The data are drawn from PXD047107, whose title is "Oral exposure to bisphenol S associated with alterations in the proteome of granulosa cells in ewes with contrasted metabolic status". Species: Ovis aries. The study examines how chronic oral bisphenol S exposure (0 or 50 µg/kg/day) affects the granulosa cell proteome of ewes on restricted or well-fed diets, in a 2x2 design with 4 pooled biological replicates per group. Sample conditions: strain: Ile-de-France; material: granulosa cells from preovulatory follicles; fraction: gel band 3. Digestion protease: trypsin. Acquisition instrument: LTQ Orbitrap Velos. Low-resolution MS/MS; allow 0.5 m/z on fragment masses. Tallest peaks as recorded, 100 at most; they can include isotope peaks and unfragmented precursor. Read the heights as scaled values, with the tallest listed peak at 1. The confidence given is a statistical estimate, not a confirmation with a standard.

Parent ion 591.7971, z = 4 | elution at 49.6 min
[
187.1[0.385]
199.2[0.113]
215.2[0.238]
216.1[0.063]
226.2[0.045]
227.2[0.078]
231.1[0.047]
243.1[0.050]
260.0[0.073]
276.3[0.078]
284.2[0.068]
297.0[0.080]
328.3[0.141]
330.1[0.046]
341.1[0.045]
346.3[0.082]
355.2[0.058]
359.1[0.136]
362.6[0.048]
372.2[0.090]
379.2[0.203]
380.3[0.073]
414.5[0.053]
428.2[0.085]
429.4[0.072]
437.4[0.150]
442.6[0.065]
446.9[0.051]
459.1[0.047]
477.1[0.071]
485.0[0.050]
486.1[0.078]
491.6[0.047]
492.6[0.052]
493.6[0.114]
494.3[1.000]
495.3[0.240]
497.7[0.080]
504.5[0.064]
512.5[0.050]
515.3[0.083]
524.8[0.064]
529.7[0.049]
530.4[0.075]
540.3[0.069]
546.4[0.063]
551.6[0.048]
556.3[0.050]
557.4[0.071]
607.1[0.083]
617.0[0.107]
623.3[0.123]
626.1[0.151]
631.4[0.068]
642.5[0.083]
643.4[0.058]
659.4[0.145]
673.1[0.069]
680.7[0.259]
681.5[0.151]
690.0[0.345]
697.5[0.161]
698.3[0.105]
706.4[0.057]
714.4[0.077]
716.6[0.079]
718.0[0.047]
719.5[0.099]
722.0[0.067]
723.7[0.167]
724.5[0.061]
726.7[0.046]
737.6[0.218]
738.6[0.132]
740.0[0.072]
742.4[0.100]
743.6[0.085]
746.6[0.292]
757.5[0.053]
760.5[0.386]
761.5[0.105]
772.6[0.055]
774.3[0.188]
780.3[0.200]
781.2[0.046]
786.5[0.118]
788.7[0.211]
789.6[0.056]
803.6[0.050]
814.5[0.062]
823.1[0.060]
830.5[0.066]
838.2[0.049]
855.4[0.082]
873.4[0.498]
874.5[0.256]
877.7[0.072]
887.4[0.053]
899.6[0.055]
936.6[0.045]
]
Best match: unassigned
Neutral mass: 2363.159 Da